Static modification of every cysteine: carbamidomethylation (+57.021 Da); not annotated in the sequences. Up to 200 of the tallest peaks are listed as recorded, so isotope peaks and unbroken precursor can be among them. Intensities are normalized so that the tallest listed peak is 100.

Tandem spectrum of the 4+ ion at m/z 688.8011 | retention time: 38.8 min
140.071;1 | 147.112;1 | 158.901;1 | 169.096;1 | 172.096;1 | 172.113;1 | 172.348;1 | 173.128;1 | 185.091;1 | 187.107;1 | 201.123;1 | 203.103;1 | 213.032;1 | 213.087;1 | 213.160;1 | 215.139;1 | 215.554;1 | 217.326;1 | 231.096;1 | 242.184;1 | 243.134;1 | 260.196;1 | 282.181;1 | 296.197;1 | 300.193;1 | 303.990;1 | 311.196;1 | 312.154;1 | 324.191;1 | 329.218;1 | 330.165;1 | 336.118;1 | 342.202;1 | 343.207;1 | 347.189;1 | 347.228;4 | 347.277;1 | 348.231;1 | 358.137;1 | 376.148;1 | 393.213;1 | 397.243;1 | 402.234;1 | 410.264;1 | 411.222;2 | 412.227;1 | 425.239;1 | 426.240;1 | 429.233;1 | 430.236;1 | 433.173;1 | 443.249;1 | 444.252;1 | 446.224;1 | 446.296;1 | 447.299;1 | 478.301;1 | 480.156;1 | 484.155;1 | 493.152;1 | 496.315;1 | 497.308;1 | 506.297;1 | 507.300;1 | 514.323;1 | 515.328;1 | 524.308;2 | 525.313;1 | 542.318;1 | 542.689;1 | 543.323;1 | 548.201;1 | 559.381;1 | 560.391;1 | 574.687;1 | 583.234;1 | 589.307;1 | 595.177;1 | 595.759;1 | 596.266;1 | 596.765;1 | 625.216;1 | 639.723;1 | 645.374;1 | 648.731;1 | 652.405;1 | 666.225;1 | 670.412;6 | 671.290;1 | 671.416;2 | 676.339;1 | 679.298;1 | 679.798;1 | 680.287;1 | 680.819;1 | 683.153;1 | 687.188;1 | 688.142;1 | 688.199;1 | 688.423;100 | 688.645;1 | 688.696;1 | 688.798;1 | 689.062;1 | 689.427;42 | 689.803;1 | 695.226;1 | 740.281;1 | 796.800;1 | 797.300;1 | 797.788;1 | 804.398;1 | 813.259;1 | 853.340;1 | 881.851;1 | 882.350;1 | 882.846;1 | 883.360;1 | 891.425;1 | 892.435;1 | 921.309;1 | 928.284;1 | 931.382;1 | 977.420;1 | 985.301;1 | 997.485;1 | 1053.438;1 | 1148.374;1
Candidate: HCADQQPENHEMDIGVSGASYAAHK [90%]
Modified residues: only the fixed ones; Elemental formula: C113H170N36O41S2; Calculated mass: 2751.1766 Da; Intensity explained: 3%; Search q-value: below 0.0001; Precursor neutral mass: 2751.175 Da; Order not fixed by the main ion series: H1-A3, P7-D13, G18-A19, Y21-H24
Ion assignments: 147.112 (y1), 330.165 (y6-NH3 2+), 446.224 (y9 2+), 484.155 (b4), 589.307 (y5), 596.765 (y22 4+), 676.339 (y6), 688.798 (parent 4+), 740.281 (b6), 796.800 (b13 2+), 797.300 (b13 2+ M+1), 804.398 (y8), 853.340 (b14 2+), 881.851 (b15 2+), 882.350 (b15 2+ M+1), 882.846 (b15 2+ M+2), 891.425 (y9), 892.435 (y9 M+1), 931.382 (b16 2+)

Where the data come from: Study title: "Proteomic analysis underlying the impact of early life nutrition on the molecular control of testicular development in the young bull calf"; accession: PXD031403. Sampled organism(s): Bos taurus. Proteolysis: trypsin. The fragmentation method was HCD, and the measurements were made on Q Exactive.